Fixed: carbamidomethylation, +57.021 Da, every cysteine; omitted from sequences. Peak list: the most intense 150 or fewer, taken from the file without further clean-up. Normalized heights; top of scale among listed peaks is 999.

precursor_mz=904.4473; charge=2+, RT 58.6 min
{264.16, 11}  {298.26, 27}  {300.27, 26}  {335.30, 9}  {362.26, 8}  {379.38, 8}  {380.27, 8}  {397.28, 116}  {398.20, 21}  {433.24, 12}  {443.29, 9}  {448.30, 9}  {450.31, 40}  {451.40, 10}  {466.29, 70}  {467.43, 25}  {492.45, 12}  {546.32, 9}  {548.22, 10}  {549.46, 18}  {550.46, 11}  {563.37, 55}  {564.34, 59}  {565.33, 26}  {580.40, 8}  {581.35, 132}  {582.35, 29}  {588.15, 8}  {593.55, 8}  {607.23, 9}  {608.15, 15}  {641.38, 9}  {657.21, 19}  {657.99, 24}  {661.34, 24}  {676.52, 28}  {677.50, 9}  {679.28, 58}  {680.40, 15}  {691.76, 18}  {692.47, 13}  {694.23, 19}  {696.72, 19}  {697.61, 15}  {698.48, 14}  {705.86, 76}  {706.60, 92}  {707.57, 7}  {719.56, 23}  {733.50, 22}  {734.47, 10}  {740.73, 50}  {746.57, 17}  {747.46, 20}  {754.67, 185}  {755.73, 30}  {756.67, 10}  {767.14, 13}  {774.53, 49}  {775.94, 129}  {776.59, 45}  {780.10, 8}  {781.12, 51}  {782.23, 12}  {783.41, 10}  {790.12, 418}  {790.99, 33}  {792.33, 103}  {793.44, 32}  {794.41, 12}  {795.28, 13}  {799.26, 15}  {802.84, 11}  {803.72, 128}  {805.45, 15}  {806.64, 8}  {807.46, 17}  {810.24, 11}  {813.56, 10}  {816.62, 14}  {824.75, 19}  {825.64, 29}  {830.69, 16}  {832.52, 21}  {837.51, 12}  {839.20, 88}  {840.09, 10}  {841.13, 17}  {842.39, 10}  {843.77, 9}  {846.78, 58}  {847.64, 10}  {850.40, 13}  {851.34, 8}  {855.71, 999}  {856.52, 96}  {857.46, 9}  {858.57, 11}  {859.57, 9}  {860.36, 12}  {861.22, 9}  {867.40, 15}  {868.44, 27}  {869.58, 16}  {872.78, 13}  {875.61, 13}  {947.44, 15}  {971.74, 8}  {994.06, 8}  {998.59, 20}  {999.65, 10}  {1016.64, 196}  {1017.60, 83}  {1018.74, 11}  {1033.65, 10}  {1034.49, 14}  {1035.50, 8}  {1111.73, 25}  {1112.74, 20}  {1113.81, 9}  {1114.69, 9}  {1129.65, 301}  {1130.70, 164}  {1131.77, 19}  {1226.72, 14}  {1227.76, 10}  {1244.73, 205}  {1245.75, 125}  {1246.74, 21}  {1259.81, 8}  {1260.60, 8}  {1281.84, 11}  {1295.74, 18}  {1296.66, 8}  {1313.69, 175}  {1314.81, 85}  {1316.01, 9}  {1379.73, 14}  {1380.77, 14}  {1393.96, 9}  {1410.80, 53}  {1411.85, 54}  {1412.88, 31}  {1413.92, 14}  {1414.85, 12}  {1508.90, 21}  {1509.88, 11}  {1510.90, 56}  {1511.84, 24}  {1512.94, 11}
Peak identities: 300.27 is y3, 397.28 is y4, 564.34 is y5, 679.28 is y6, 792.33 is y7, 1510.90 is y14, 298.26 is b3, 774.53 is b8, 1016.64 is b10, 1129.65 is b11, 1244.73 is b12, 1508.90 is b14, 466.29 is y5-98, 581.35 is y6-98, 661.34 is y6-18, 998.59 is b10-18, 1111.73 is b11-18, 1313.69 is b13-98, 1410.80 is b14-98, 790.12 is b16-98^2, 855.71 is parent-98^2, 398.20 is y4 13C, 467.43 is y5-98 13C, 565.33 is y5 13C, 582.35 is y6-98 13C, 680.40 is y6 13C, 793.44 is y7 13C, 999.65 is b10-18 13C, 1017.60 is b10 13C, 1130.70 is b11 13C, 1245.75 is b12 13C, 1314.81 is b13-98 13C, 1509.88 is b14 13C, 1511.84 is y14 13C
Rank 1: LPSPPGPQELLDS[Phospho]PPAL (0.99)
Molecular formula: C79H127N18O28P; Matched intensity: 60%; Bonds covered: 7 of 16; Protein match: Docking protein 1 (DOK1, Q99704); Location: 279-295; Precursor neutral mass: 1806.880 Da; Order not shown by the fragments: L1-S3, P4-Q8, E9-L10, P15-L17

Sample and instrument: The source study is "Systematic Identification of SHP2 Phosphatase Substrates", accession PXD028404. Species sampled: Homo sapiens. Sample conditions: strain: HEK293 SHP2 knockout; material: cells; genotype: SHP2 C459S/D425A substrate-trapping mutant; treatment: EGF. Enzyme: trypsin. The spectra come from LTQ Orbitrap Velos, and fragmentation was by CID. Fragment tolerance: 0.5 m/z.